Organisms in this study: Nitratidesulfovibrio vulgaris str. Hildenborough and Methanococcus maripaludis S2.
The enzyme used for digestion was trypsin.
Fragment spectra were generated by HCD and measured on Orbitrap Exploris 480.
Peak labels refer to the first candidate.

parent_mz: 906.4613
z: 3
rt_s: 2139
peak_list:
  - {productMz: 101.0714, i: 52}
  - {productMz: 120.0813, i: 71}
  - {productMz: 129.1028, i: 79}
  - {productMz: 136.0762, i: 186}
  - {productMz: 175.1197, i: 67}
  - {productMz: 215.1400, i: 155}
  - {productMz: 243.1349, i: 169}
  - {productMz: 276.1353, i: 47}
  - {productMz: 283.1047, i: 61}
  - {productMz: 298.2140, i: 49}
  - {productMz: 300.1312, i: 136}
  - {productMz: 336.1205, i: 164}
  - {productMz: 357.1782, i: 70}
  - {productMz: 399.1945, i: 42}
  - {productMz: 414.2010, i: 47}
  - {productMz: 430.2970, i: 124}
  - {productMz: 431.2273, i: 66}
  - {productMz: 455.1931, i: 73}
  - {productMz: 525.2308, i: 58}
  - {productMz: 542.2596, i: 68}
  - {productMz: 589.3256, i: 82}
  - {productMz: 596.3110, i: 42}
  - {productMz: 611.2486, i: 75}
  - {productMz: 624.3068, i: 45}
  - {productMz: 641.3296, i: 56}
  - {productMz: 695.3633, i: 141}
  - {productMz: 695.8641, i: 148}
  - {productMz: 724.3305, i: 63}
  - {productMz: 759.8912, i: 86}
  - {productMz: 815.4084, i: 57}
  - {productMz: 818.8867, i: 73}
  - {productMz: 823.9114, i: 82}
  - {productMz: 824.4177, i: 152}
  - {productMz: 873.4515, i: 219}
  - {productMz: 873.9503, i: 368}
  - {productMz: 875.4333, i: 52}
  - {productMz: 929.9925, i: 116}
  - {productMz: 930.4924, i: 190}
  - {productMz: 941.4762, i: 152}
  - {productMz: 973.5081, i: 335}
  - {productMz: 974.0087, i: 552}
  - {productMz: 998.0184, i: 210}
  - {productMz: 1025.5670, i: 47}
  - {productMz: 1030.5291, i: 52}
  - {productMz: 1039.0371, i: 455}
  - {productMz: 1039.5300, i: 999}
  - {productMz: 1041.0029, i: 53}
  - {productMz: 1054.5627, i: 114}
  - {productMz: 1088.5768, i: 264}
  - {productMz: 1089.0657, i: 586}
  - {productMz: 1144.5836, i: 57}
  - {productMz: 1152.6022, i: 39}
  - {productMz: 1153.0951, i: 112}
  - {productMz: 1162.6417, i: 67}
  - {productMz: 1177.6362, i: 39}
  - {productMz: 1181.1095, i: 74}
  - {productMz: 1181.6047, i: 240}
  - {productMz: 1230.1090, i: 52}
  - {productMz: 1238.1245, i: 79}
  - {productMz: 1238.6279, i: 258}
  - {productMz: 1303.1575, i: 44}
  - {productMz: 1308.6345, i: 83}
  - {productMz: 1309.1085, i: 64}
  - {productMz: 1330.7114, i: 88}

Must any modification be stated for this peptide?
None to report.

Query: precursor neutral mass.
Taking the proton mass 1.00728 off the m/z and then multiplying by 3 gives 2716.362 Da.

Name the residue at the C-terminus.
R (arginine).

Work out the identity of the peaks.
1039.5300 y18^2 13C, 974.0087 y17^2 13C, 1039.0371 y18^2, 873.9503 y15^2 13C, 973.5081 y17^2, 1088.5768 y19^2, 1181.6047 b11-H2O, 873.4515 y15^2, 930.4924 y16^2 13C, 243.1349 b2, 215.1400 a2, 824.4177 y14^2 13C, 695.8641 y12^2 13C, 695.3633 y12^2, 300.1312 internal NGQ, 430.2970 y3, 929.9925 y16^2, 759.8912 y13^2, 589.3256 y10^2, 823.9114 y14^2, 1238.1245 y22^2, 1181.1095 y21^2, 120.0813 imm. F, 357.1782 b3, 542.2596 b5, 175.1197 y1, 525.2308 b5-NH3, 815.4084 y14-NH3^2, 641.3296 b6, 101.0714 imm. Q, 1030.5291 y18-NH3^2, 414.2010 b4, 624.3068 b6-NH3, 1177.6362 y10, 1152.6022 y20^2

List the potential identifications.
LENGQVMSIVQEPDEVFTVGDRVR, 0.99

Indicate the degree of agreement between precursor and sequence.
Against the calculated m/z of 906.4570, the error is +4.8 ppm.